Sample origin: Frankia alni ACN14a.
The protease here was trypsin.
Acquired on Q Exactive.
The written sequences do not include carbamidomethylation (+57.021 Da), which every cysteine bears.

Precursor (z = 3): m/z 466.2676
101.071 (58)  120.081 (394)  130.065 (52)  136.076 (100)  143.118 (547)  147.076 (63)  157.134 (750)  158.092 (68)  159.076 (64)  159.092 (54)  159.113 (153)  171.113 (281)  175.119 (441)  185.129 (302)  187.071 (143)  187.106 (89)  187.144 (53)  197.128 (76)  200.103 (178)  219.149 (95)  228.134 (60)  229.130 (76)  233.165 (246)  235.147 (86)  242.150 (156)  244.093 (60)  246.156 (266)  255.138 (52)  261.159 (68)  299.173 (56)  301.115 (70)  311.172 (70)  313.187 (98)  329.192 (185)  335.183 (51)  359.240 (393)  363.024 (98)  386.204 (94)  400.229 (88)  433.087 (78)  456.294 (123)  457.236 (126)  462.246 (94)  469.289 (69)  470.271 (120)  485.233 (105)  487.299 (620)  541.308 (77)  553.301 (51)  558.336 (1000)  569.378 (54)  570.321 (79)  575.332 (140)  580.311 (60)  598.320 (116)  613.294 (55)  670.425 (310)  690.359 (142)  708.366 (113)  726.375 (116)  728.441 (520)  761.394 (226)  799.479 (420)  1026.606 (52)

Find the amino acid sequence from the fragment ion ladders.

The precursor is at m/z 466.2676, its charge is 3+, and its neutral mass is 1395.781 Da.

y ladder (C-terminus first), start = water + proton (19.018):
y1 175.119: +156.101 = R
y2 246.156: +71.037 = A
y3 359.240: +113.084 = L/I
y4 487.299: +128.059 = Q
y5 558.336: +71.037 = A
y7 728.441: +170.105 = possibly A + V, or G + L/I
y8 799.479: +71.038 = A
y 1026.606: +227.127 = possibly A + R, or L/I + N, or Q + V
Between the last y ion and the whole peptide (MH+): 370.18 = an unassigned stretch

We read the b series from the N-terminus, starting from a proton (1.007):
b2 185.129: +184.122 = possibly A + L/I
b3 242.150: +57.021 = G
b 485.233: +243.083 = possibly D + Q, or E + N, or G + W
b 598.320: +113.087 = L/I
b 726.375: +128.055 = possibly Q, or A + G

Joining the ladders at b 242.150 and y 1026.606: 129.04 = E
Joining the ladders at b 485.233 and y 1026.606: 114.04 = possibly N, or G + G
Joining the ladders at b 726.375 and y 728.441: 57.02 = G
Joining the ladders at b 726.375 and y 558.336: 113.08 = L/I

These steps get as far as <184.122>GE<114.04>LAGLAQLAR, leaving the gaps open. L is written for L/I.

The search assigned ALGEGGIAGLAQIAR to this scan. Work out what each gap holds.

184.122: AL, 184.121 by calculation
114.04: GG, 114.043 by calculation
Whole peptide: calculated 1395.783 Da, measured 1395.781.

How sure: very high, 99%
Peaks accounted for:
ion	m/z
imm. Q	101.071
a2	157.134
y1-NH3	158.092
int GE-CO	159.076
y1	175.119
b2	185.129
int GE	187.071
int AQ	200.103
int GGI	228.134
y2-NH3	229.130
b3	242.150
int GEG	244.093
y2	246.156
int GGIA	299.173
int GEGG	301.115
int LAQ	313.187
y3	359.240
y4-H2O	469.289
y4-NH3	470.271
b6	485.233
y4	487.299
y5-NH3	541.308
y5	558.336
a7	570.321
b7-H2O	580.311
b7	598.320
b9-H2O	708.366
b9	726.375
y7	728.441
y8	799.479
y11	1026.606
Likely co-fragmented peptide: GLADLWTR (2+, m/z 466.25): b2 171.113, y3 462.246, y4 575.332, y5 690.359, y6 761.394